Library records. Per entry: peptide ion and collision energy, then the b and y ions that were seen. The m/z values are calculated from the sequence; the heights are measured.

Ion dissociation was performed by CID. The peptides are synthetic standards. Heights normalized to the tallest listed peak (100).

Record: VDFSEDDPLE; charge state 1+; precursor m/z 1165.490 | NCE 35
358.197,6 [y3+]
449.203,2 [b4+]
473.224,8 [y4+]
578.246,7 [b5+]
588.251,4 [y5+]
693.273,9 [b6+]
717.294,5 [y6+]
804.326,16 [y7+]
808.300,100 [b7+]
905.352,5 [b8+]
951.394,16 [y8+]
1018.436,94 [b9+]

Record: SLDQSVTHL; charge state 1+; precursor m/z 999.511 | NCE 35
370.208,31 [y3+]
444.209,4 [b4+]
469.277,8 [y4+]
531.241,8 [b5+]
556.309,9 [y5+]
630.309,2 [b6+]
684.367,19 [y6+]
731.357,11 [b7+]
799.394,24 [y7+]
868.416,100 [b8+]
912.479,3 [y8+]

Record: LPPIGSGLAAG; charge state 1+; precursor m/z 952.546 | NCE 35
308.197,6 [b3+]
421.281,3 [b4+]
478.302,4 [b5+]
532.273,7 [y7+]
565.334,5 [b6+]
622.356,13 [b7+]
735.440,48 [b8+]
742.409,32 [y9+]
806.477,91 [b9+]
839.462,33 [y10+]
877.514,100 [b10+]

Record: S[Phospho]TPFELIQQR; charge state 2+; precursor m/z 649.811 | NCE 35
303.178,8 [y2+]
431.236,35 [y3+]
513.174,1 [b4+]
515.788,100 [y8++]
544.320,32 [y4+]
566.311,2 [y9++]
657.404,26 [y5+]
755.301,4 [b6+]
786.447,6 [y6+]
868.385,3 [b7+]
933.515,7 [y7+]
996.444,1 [b8+]
1030.568,4 [y8+]

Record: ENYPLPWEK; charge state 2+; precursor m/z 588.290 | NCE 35
244.093,7 [b2+]
276.155,3 [y2+]
385.216,24 [y6++]
407.156,12 [b3+]
462.235,3 [y3+]
466.747,11 [y7++]
523.769,1 [y8++]
559.287,85 [y4+]
617.293,5 [b5+]
672.372,8 [y5+]
769.424,100 [y6+]
932.488,11 [y7+]
1029.468,2 [b8+]

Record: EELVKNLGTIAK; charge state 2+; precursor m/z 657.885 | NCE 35
218.150,10 [y2+]
259.092,10 [b2+]
301.697,2 [y6++]
331.234,7 [y3+]
357.195,6 [b6++]
372.177,19 [b3+]
422.766,11 [y8++]
432.282,20 [y4+]
471.245,17 [b4+]
472.300,30 [y9++]
489.303,84 [y5+]
492.772,2 [b9++]
528.842,72 [y10++]
549.314,4 [b10++]
584.832,6 [b11++]
593.364,13 [y11++]
599.340,6 [b5+]
602.387,82 [y6+]
713.383,13 [b6+]
716.430,2 [y7+]
826.467,19 [b7+]
844.525,100 [y8+]
883.488,9 [b8+]
943.594,29 [y9+]
984.536,5 [b9+]
1056.678,13 [y10+]
1097.620,8 [b10+]
1168.657,11 [b11+]
1185.720,5 [y11+]

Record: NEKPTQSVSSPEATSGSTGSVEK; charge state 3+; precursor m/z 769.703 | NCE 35
244.093,5 [b2+]
276.155,5 [y2+]
349.677,1 [b6++]
354.182,2 [y7++]
372.188,3 [b3+]
375.224,4 [y3+]
382.693,1 [y8++]
393.193,2 [b7++]
442.727,6 [b8++]
462.256,13 [y4+]
469.241,3 [b4+]
476.733,5 [y10++]
486.243,6 [b9++]
512.251,10 [y11++]
519.277,21 [y5+]
529.759,5 [b10++]
570.288,11 [b5+]
576.773,4 [y12++]
578.286,4 [b11++]
620.325,18 [y6+]
625.299,100 [y13++]
642.807,13 [b12++]
668.815,35 [y14++]
678.326,26 [b13++]
698.347,3 [b6+]
707.357,19 [y7+]
712.331,24 [y15++]
728.849,34 [b14++]
764.378,18 [y8+]
785.379,8 [b7+]
800.876,11 [b16++]
805.381,5 [y17++]
844.392,11 [b17++]
851.411,48 [y9+]
869.411,3 [y18++]
884.447,18 [b8+]
894.916,8 [b18++]
923.427,17 [b19++]
952.458,43 [y10+]
966.943,6 [b20++]
968.461,13 [y20++]
971.479,14 [b9+]
1016.477,13 [b21++]
1023.495,22 [y11+]
1032.508,9 [y21++]
1058.511,49 [b10+]
1080.998,7 [b22++]
1097.030,2 [y22++]
1152.538,6 [y12+]
1249.591,31 [y13+]
1284.607,2 [b12+]
1336.623,6 [y14+]
1423.655,5 [y15+]

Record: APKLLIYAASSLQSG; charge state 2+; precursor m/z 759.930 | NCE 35
291.130,11 [y3+]
297.192,3 [b3+]
404.214,5 [y4+]
410.276,8 [b4+]
471.295,2 [b9++]
491.246,6 [y5+]
514.811,2 [b10++]
523.360,29 [b5+]
558.327,11 [b11++]
578.278,24 [y6+]
614.869,5 [b12++]
636.444,100 [b6+]
649.315,32 [y7+]
675.885,5 [y13++]
678.898,51 [b13++]
720.352,37 [y8+]
722.414,45 [b14++]
724.411,16 [y14++]
799.508,56 [b7+]
870.545,54 [b8+]
883.416,66 [y9+]
941.582,59 [b9+]
996.500,20 [y10+]
1028.614,22 [b10+]
1109.584,4 [y11+]
1115.646,11 [b11+]
1222.668,3 [y12+]
1228.730,19 [b12+]
1350.763,1 [y13+]
1356.789,3 [b13+]

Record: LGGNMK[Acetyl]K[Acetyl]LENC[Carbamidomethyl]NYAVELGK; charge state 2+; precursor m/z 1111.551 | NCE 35
317.218,5 [y3+]
342.177,1 [b4+]
446.261,34 [y4+]
473.218,4 [b5+]
527.255,2 [y9++]
528.281,2 [b9++]
545.329,17 [y5+]
584.277,3 [y10++]
585.303,3 [b10++]
616.366,21 [y6+]
643.323,17 [b6+]
648.798,2 [y11++]
665.318,2 [b11++]
705.340,2 [y12++]
722.340,4 [b12++]
779.430,22 [y7+]
790.393,1 [y13++]
803.871,14 [b13++]
813.429,31 [b7+]
839.390,11 [b14++]
875.446,9 [y14++]
888.924,7 [b15++]
893.473,23 [y8+]
926.513,35 [b8+]
940.966,7 [y15++]
953.445,6 [b16++]
997.987,5 [y16++]
1009.987,8 [b17++]
1026.498,7 [y17++]
1038.498,22 [b18++]
1053.503,38 [y9+]
1055.009,10 [y18++]
1055.555,35 [b9+]
1167.546,78 [y10+]
1169.598,18 [b10+]
1296.589,98 [y11+]
1329.629,8 [b11+]
1409.673,100 [y12+]
1443.672,12 [b12+]
1579.778,54 [y13+]
1606.735,23 [b13+]
1677.772,19 [b14+]
1749.884,14 [y14+]
1776.841,38 [b15+]
1880.924,2 [y15+]
1905.883,14 [b16+]